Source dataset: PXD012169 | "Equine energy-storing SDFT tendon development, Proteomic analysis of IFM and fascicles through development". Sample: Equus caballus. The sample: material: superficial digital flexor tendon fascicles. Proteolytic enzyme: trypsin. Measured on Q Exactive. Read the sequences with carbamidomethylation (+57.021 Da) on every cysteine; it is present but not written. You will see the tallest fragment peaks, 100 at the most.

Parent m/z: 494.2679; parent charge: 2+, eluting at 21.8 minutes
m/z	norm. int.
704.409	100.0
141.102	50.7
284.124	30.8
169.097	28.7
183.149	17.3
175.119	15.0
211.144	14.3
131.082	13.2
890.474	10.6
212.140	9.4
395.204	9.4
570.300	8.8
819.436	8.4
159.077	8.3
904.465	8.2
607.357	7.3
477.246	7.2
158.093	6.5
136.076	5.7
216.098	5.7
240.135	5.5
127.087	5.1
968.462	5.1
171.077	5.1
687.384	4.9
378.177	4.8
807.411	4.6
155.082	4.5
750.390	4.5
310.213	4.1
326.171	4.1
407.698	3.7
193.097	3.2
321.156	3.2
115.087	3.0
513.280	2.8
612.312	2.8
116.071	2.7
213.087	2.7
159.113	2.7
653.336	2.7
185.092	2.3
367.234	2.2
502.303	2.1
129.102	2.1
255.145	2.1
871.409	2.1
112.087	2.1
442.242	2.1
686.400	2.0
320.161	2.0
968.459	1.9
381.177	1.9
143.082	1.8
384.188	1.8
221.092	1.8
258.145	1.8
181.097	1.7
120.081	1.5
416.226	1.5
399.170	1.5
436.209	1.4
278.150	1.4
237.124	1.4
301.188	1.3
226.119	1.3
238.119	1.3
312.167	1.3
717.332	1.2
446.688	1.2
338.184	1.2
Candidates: {"PADPIVGYR": "near certain"}
Error: +2.7 ppm
Matched intensity: 71%
Cleavages seen: 7 of 8
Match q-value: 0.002
Source protein: Collagen alpha-1(XII) chain (COL12A1, A0A3Q2HPX3)
Position in protein: 48-56
Species: Equus caballus
Order taken from the database: I5-V6
Marked peaks: 704.409 (y6) | 141.102 (a2) | 284.124 (b3) | 169.097 (b2) | 183.149 (internal PI-CO) | 175.119 (y1) | 211.144 (internal PI) | 890.474 (y8) | 395.204 (y3) | 819.436 (y7) | 607.357 (y5) | 477.246 (y4-NH3) | 158.093 (y1-NH3) | 136.076 (immonium Y) | 687.384 (y6-NH3) | 378.177 (y3-NH3) | 310.213 (internal PIV) | 326.171 (internal DPI) | 193.097 (internal GY-CO) | 321.156 (y2-NH3) | 213.087 (internal DP) | 185.092 (internal DP-CO) | 367.234 (internal PIVG) | 112.087 (immonium R-NH3) | 320.161 (internal VGY) | 381.177 (b4) | 221.092 (internal GY) | 338.184 (y2)